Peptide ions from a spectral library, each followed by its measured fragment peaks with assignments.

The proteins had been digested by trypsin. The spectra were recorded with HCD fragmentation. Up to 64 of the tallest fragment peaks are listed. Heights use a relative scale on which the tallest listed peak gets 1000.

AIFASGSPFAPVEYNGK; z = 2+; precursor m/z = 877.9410
(110.07, 253); (120.08, 1000) = immonium F; (129.10, 368) = y1-18; (130.09, 147) = y1-17; (136.08, 245) = immonium Y; (147.11, 284) = y1
(157.13, 481) = a2; (169.10, 87) = int AP; (175.12, 416); (183.15, 168); (185.13, 480) = b2; (186.12, 158) = y2-18
(191.12, 122) = int FA-28; (197.13, 103) = int PV; (204.14, 107) = y2; (211.15, 106); (214.12, 81); (215.14, 217)
(219.11, 149) = int FA; (223.16, 81); (229.09, 125); (243.13, 248); (244.09, 96); (245.13, 93) = int PF
(260.20, 113); (287.18, 132); (306.15, 109) = int FAS; (316.17, 128) = int PFA; (318.18, 150) = y3; (326.17, 128) = int PVE
(332.20, 390) = b3; (343.14, 107); (357.18, 285); (411.20, 98); (428.24, 82); (456.23, 109)
(481.24, 215) = y4; (489.24, 85) = int PVEY; (521.24, 106); (557.22, 168); (610.29, 221) = y5; (615.36, 233)
(660.28, 82); (702.79, 86); (764.43, 92); (789.39, 151) = y7-17; (806.41, 898) = y7; (825.50, 359)
(860.43, 81) = b9-18; (901.48, 120); (1002.53, 149); (1008.46, 91); (1011.57, 96); (1024.50, 106)
(1042.49, 102); (1064.51, 104); (1104.55, 83) = y10-17; (1121.57, 627) = y10; (1172.64, 211); (1179.65, 155)
(1208.60, 91) = y11; (1265.62, 145) = y12; (1301.68, 210); (1352.65, 137) = y13
Match confidence: 99%

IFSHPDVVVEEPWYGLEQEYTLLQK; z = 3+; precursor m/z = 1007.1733
(110.07, 297) = immonium H; (115.09, 137); (120.08, 614) = immonium F; (129.10, 682) = y1-18; (130.07, 949); (130.09, 263) = y1-17
(136.08, 731) = immonium Y; (147.11, 470) = y1; (159.09, 1000) = immonium W; (159.11, 94); (170.06, 177); (175.12, 263)
(183.15, 194); (185.17, 102); (187.11, 95); (197.13, 100); (201.12, 101); (211.14, 168)
(214.10, 152); (215.14, 181); (225.12, 158); (226.12, 314); (228.14, 88); (243.13, 86) = b4^2
(254.15, 96); (256.15, 175); (258.15, 97) = y2-17; (275.17, 87) = y2; (284.11, 243); (284.14, 183)
(294.18, 422); (297.16, 276); (300.16, 136) = int GLE; (301.13, 205); (353.22, 87); (388.26, 106) = y3
(407.27, 93); (410.24, 147); (478.31, 101); (501.34, 87) = y4; (703.42, 551); (709.34, 96)
(765.47, 87) = y6; (796.40, 119) = b7; (806.43, 87); (866.49, 228); (894.51, 89) = y7; (895.48, 236) = b8
(911.31, 91); (960.86, 107); (979.58, 156); (994.56, 163) = b9; (1005.51, 324); (1009.09, 101)
(1009.48, 108); (1017.90, 105); (1022.56, 93) = y8; (1073.58, 100); (1123.59, 136) = b10; (1124.60, 89)
(1151.60, 114) = y9; (1155.50, 91); (1252.63, 360) = b11; (1321.71, 209) = y11
Match confidence: 99%